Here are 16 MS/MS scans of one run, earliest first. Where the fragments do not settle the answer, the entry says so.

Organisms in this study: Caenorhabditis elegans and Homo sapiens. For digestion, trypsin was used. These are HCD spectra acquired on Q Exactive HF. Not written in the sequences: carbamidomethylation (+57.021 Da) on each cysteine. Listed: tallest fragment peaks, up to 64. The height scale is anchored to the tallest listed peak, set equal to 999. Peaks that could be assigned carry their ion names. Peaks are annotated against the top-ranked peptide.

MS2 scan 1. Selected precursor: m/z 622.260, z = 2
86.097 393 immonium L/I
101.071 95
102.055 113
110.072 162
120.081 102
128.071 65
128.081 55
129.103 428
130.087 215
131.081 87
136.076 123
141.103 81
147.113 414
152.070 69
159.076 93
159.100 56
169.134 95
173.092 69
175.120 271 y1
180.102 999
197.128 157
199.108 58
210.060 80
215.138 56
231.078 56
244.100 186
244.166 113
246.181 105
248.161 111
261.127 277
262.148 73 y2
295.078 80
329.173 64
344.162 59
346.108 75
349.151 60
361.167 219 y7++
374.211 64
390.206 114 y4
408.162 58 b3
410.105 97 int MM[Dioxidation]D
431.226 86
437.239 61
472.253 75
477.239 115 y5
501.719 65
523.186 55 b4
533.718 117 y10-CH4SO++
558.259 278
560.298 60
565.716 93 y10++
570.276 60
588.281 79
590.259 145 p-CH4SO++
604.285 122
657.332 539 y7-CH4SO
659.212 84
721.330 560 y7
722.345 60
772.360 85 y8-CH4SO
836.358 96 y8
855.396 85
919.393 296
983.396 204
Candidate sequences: {"LMM[Dioxidation]DPM[Oxidation]SGASR": "favoured", "LM[Dioxidation]MDPM[Oxidation]SGASR": "outside chance"}
The doubt is over which residue is modified.
Protein match: RRM domain-containing protein (hrpr-1, Q9NLD1)
Residues: 231-241
Protein's organism: Caenorhabditis elegans
Neutral mass: 1242.505 Da

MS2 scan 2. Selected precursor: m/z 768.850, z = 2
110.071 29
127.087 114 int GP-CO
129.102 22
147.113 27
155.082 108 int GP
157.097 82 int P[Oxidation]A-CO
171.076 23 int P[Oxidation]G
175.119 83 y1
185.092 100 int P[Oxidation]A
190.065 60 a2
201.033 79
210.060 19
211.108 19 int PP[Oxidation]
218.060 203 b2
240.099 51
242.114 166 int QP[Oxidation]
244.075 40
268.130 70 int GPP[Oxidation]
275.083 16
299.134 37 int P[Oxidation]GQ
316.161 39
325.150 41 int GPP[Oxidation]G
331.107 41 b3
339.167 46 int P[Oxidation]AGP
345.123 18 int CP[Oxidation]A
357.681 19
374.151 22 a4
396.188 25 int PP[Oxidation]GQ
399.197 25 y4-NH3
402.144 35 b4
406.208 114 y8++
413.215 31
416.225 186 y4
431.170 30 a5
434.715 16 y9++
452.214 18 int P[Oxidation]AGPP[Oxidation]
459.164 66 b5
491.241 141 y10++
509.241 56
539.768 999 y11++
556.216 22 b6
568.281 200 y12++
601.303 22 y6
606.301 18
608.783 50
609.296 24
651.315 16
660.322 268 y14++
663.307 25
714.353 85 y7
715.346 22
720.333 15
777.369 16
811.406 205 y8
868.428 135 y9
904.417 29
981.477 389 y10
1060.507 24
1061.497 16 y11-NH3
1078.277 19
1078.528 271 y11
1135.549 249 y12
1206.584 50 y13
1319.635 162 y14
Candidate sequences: {"GCP[Oxidation]AGPP[Oxidation]GPP[Oxidation]GQP[Oxidation]GAR": "favoured"}
Neutral mass: 1535.685 Da

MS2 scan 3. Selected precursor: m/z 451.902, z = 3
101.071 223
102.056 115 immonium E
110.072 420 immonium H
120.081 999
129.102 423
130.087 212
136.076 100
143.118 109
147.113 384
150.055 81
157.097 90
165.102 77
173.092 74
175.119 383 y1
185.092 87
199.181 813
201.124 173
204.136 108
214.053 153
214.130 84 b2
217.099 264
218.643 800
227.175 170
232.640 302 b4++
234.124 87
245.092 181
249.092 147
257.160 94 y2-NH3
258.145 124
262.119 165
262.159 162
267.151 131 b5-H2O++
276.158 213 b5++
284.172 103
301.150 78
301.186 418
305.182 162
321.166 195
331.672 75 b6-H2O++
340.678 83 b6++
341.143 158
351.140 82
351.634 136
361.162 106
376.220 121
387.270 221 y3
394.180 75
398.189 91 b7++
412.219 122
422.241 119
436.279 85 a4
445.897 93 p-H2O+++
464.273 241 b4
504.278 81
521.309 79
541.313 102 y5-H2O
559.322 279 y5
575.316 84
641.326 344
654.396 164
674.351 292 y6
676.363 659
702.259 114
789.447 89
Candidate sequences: {"GRLHSEN[Deamidated]GDLVR": "secure"}
Modified residues: deamidation on N7
Elemental formula: C55H92N20O20
Intensity explained: 25%
Backbone bonds with an ion: 7 of 11
Protein match: Myosin-4 (unc-54, P02566)
Residues: 1287-1298
Protein's organism: Caenorhabditis elegans
Neutral mass: 1352.684 Da
Stretches of unproven order: G1-R2, L3-H4, G8-D9, L10-V11

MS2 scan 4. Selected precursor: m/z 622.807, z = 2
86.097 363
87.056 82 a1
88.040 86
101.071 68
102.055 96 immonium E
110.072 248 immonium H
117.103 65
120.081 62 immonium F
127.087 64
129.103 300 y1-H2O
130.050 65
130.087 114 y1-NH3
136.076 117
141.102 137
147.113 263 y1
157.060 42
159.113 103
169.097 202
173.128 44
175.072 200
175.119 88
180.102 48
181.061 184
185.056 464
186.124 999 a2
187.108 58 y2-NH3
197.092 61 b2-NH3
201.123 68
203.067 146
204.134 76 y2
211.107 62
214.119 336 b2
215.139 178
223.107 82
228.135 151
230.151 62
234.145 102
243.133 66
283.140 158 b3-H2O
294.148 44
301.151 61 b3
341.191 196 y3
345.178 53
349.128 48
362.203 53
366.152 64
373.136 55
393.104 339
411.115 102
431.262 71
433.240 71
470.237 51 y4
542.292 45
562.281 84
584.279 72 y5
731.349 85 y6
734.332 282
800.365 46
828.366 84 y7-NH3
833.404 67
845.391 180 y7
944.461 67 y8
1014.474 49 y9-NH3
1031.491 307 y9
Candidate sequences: {"NVSVNFNEHGK": "secure"}
Modified residues: none
Elemental formula: C53H81N17O18
Intensity explained: 46%
Backbone bonds with an ion: 9 of 10
Protein match: Chromatin target of PRMT1 protein C-terminal domain-containing protein (aly-1, Q17561)
Residues: 99-109
Protein's organism: Caenorhabditis elegans
Neutral mass: 1243.599 Da
Stretches of unproven order: N1-V2

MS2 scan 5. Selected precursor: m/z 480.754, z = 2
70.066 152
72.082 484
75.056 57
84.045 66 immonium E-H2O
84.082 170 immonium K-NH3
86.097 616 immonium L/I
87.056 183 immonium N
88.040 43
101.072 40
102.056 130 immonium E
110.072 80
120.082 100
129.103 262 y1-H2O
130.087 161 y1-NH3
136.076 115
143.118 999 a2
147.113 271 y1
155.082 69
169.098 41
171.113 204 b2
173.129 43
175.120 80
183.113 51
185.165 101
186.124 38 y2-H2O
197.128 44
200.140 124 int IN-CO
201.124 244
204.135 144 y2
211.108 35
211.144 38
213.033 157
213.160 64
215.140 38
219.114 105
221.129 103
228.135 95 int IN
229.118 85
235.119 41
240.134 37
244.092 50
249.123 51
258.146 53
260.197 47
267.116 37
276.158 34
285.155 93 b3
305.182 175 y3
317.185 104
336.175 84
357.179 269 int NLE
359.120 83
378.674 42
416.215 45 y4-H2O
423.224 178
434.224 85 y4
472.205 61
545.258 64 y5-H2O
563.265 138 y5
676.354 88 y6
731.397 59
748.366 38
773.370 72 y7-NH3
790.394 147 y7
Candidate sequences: {"GINLEETGK": "secure"}
Modified residues: none
Elemental formula: C40H69N11O16
Intensity explained: 58%
Backbone bonds with an ion: 7 of 8
Protein match: ATP synthase subunit alpha, mitochondrial (atp-1, Q9XXK1)
Residues: 50-58
Protein's organism: Caenorhabditis elegans
Neutral mass: 959.493 Da
Peptide ends: one end was not made by the enzyme
Stretches of unproven order: G1-I2

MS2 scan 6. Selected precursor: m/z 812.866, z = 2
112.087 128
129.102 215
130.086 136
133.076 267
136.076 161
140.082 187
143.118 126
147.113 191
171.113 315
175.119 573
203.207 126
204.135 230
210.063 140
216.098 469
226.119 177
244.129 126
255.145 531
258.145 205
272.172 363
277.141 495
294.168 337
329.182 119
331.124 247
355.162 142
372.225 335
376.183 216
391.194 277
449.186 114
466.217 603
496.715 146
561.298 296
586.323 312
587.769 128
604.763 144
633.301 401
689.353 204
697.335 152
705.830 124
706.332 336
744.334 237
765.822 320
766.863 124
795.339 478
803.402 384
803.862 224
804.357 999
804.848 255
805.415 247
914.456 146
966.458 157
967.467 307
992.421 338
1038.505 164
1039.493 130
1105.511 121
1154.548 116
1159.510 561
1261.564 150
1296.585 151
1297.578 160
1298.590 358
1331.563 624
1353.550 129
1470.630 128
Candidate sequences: no reliable match
Neutral mass: 1623.717 Da

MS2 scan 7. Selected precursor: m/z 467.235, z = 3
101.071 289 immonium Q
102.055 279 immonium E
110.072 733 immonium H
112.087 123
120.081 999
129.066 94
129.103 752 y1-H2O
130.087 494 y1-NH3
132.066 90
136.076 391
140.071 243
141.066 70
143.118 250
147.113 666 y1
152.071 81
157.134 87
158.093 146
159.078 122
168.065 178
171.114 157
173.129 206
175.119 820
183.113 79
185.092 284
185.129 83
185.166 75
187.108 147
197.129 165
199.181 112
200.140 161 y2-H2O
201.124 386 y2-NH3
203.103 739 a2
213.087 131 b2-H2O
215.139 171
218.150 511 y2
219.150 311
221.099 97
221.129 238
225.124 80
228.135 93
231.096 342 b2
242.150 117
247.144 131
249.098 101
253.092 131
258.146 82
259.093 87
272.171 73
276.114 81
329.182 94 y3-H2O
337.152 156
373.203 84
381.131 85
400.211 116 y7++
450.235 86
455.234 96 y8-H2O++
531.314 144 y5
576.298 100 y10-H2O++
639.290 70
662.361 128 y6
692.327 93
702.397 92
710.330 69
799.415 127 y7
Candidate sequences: {"TEELQHMALEAK": "secure"}
Modified residues: none
Elemental formula: C59H98N16O21S
Intensity explained: 46%
Backbone bonds with an ion: 6 of 11
Protein match: ANK_REP_REGION domain-containing protein (CELE_T07C4.3, A0A8S4SL88)
Residues: 616-627
Protein's organism: Caenorhabditis elegans
Neutral mass: 1398.683 Da
Stretches of unproven order: T1-E2, E3-Q5, A8-E10

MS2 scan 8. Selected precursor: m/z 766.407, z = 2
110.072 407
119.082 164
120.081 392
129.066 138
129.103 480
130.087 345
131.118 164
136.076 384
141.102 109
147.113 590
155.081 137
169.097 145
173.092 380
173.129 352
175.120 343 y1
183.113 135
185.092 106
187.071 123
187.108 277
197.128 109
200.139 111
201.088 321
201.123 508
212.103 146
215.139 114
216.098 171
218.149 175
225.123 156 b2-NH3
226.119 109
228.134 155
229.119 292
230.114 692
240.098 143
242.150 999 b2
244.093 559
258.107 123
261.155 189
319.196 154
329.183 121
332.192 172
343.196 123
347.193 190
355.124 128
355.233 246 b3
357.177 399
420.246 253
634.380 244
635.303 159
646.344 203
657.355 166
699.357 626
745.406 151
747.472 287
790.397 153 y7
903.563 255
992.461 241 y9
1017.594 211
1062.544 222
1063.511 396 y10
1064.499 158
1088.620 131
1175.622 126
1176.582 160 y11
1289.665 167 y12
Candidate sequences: {"LQIIASDTEVSAQR as its M+1 isotope": "favoured"}
Neutral mass: 1530.799 Da (M+1 peak)

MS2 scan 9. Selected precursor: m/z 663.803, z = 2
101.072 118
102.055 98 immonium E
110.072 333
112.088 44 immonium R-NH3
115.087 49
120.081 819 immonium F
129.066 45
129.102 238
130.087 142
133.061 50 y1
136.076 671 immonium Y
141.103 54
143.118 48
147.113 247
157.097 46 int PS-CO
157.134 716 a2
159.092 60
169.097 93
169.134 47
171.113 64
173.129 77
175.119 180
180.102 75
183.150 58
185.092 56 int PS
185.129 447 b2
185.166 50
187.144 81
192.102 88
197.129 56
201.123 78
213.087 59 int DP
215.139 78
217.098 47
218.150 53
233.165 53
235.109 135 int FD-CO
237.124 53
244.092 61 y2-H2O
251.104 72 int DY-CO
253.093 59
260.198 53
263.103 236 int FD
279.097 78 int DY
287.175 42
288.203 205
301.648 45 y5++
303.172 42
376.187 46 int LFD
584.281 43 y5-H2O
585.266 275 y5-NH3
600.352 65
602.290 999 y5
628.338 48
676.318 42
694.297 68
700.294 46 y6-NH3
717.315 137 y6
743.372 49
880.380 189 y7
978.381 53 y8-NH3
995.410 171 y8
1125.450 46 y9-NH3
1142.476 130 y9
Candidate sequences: {"ALFDYDPSREN": "secure"}
Modified residues: none
Elemental formula: C58H83N15O21
Intensity explained: 64%
Backbone bonds with an ion: 6 of 10
Protein match: Disks large homolog 1 (dlg-1, G5ECY0)
Residues: 626-636
Protein's organism: Caenorhabditis elegans
Neutral mass: 1325.591 Da
Peptide ends: one end was not made by the enzyme
Stretches of unproven order: A1-L2, P7-E10

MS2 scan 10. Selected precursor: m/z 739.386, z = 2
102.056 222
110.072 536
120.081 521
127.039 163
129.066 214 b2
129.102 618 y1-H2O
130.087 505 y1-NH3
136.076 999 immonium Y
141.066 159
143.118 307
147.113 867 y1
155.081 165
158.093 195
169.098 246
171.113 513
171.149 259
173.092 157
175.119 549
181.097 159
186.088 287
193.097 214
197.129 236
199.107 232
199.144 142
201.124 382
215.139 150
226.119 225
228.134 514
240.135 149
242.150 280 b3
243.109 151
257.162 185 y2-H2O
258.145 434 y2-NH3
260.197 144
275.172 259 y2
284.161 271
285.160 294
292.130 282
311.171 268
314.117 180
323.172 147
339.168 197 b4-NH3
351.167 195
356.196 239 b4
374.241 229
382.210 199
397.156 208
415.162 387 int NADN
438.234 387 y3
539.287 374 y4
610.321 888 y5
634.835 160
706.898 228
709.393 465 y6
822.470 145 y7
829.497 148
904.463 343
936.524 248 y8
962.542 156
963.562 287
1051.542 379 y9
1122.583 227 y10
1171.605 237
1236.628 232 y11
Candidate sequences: {"AGLNADNLVATYQK": "secure"}
Modified residues: none
Elemental formula: C64H104N18O22
Intensity explained: 44%
Backbone bonds with an ion: 12 of 13
Protein match: Large ribosomal subunit protein uL18 (rpl-5, P49405)
Residues: 228-241
Protein's organism: Caenorhabditis elegans
Neutral mass: 1476.757 Da
Peptide ends: one end was not made by the enzyme
Stretches of unproven order: A1-G2

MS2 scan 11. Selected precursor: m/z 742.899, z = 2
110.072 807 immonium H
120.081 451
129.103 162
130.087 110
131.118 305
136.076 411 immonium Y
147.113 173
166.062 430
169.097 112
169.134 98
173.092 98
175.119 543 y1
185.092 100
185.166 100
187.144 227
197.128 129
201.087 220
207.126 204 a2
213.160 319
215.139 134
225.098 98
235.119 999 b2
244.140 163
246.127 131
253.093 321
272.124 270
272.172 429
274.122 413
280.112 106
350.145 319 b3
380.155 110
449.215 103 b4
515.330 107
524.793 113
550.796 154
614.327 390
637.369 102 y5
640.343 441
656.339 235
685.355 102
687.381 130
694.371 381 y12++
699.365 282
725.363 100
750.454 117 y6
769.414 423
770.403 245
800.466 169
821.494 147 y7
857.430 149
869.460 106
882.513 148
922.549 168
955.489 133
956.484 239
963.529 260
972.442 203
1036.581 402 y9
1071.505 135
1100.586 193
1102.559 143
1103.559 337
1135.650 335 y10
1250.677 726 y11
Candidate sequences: {"PHDVNTALSVYLR": "secure"}
Modified residues: none
Elemental formula: C66H105N19O20
Intensity explained: 35%
Backbone bonds with an ion: 8 of 12
Protein match: Probable clathrin heavy chain 1 (chc-1, P34574)
Residues: 467-479
Protein's organism: Caenorhabditis elegans
Neutral mass: 1483.783 Da
Stretches of unproven order: N5-T6, S9-L12

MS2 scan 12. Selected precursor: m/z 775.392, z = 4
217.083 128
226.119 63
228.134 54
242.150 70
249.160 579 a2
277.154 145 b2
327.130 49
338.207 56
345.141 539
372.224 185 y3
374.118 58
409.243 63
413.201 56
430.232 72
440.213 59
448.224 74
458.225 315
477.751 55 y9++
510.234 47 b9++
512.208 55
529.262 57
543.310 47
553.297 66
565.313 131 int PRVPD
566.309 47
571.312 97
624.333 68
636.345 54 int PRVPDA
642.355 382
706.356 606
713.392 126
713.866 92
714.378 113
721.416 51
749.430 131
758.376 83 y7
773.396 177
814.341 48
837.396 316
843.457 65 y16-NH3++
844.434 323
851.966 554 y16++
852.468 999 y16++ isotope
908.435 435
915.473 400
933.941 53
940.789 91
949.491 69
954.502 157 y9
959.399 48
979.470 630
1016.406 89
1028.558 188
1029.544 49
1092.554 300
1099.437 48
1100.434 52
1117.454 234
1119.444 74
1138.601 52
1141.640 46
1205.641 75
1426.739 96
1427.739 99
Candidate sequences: {"YLTGFGNEHATSDPRVPDALPVGQNSPQK as its M+3 isotope": "probable"}
Modified residues: none
Elemental formula: C135H207N39O45
Intensity explained: 29%
Backbone bonds with an ion: 6 of 28
Protein match: Homogentisate 1,2-dioxygenase (hgo-1, Q9Y041)
Residues: 9-37
Protein's organism: Caenorhabditis elegans
Neutral mass: 3097.539 Da (M+3 peak)
Stretches of unproven order: Y1-L2, T3-H9, A10-D13, P14-L20, P21-V22, G23-S26, P27-K29

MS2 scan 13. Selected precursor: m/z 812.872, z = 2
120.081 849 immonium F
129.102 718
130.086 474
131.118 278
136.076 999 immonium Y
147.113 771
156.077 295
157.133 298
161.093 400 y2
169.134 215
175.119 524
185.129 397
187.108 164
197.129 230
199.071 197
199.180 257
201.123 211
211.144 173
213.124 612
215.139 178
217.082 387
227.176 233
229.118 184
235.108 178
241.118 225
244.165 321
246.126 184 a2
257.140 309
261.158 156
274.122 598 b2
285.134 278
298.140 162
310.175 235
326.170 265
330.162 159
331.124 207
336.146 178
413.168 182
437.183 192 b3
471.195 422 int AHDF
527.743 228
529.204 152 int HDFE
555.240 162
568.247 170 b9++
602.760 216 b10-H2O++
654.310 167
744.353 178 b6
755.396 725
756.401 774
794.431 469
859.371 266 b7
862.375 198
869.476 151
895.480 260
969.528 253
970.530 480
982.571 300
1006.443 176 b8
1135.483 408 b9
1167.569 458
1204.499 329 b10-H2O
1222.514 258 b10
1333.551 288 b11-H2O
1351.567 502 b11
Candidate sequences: {"LCYVAHDFESELAA": "secure"}
Modified residues: only the fixed ones
Elemental formula: C72H105N17O24S
Intensity explained: 32%
Backbone bonds with an ion: 9 of 13
Protein match: Actin (act-5, O45815)
Residues: 216-229
Protein's organism: Caenorhabditis elegans
Neutral mass: 1623.729 Da
Peptide ends: one end was not made by the enzyme
Stretches of unproven order: L1-C2, V4-H6

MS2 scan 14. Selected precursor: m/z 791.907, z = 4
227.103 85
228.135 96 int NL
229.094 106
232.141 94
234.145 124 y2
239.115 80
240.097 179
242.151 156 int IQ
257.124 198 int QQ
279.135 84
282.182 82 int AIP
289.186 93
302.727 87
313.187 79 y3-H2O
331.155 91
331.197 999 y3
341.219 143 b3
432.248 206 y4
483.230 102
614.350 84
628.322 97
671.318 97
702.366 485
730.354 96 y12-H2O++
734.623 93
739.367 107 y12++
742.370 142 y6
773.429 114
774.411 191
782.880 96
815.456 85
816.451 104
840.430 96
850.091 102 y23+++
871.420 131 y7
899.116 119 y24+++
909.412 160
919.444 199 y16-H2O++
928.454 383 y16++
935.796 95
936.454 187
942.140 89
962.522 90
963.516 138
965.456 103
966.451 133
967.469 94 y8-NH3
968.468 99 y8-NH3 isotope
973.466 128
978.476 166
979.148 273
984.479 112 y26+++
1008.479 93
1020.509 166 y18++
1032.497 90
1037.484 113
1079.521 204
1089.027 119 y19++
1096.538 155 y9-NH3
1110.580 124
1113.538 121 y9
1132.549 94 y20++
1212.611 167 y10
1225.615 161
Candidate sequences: {"VIQQFGNLSHAIPSHGHQVELEFYTPSK as its M+1 isotope": "probable"}
Modified residues: none
Elemental formula: C144H215N39O42
Intensity explained: 48%
Backbone bonds with an ion: 16 of 27
Protein match: B box-type domain-containing protein (nhl-2, Q19818)
Residues: 396-423
Protein's organism: Caenorhabditis elegans
Neutral mass: 3163.599 Da (M+1 peak)
Stretches of unproven order: V1-I2, G6-L8, A11-I12, P13-G16, H17-Q18, E20-L21, F23-Y24, S27-K28

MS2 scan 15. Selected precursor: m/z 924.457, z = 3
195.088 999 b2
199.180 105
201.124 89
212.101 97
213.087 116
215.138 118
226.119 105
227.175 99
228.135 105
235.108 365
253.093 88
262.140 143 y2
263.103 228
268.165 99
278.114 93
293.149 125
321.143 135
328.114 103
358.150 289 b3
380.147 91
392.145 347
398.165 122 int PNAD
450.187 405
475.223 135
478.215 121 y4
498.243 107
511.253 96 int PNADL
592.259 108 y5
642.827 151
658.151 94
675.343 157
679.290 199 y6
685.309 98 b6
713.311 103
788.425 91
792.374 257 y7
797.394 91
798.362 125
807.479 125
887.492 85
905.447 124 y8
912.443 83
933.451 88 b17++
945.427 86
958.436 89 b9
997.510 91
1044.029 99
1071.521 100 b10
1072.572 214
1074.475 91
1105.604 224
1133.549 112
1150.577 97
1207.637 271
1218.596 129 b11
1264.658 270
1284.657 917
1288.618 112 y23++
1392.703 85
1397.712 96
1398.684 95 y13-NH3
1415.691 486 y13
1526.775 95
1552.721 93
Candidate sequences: {"GHYNNVSSVIFHPNADLILSNSEDK as its M+1 isotope": "secure"}
Modified residues: none
Elemental formula: C121H184N34O41
Intensity explained: 34%
Backbone bonds with an ion: 13 of 24
Protein match: Coatomer subunit alpha (copa-1, Q9N4H7)
Residues: 249-273
Protein's organism: Caenorhabditis elegans
Neutral mass: 2770.349 Da (M+1 peak)
Stretches of unproven order: G1-H2, N4-V6, S7-V9, P13-L17, S22-E23, D24-K25

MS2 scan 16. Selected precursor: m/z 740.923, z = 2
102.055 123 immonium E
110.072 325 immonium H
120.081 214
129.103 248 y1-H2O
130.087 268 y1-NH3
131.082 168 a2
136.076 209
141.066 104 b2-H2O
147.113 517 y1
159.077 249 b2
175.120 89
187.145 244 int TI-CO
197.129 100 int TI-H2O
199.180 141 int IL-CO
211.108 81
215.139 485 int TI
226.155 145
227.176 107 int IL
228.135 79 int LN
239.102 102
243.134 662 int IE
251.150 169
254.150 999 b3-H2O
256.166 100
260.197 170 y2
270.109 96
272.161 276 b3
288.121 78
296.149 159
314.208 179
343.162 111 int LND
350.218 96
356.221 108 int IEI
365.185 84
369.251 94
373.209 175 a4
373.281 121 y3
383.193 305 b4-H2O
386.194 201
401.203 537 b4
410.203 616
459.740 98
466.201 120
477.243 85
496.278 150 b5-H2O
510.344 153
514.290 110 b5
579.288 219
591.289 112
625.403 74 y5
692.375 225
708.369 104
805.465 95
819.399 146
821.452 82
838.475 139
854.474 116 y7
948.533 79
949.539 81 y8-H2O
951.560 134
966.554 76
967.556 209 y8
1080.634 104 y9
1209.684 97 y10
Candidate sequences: {"GTIEILNDVH[Oxidation]LIK": "outside chance"}
Neutral mass: 1479.831 Da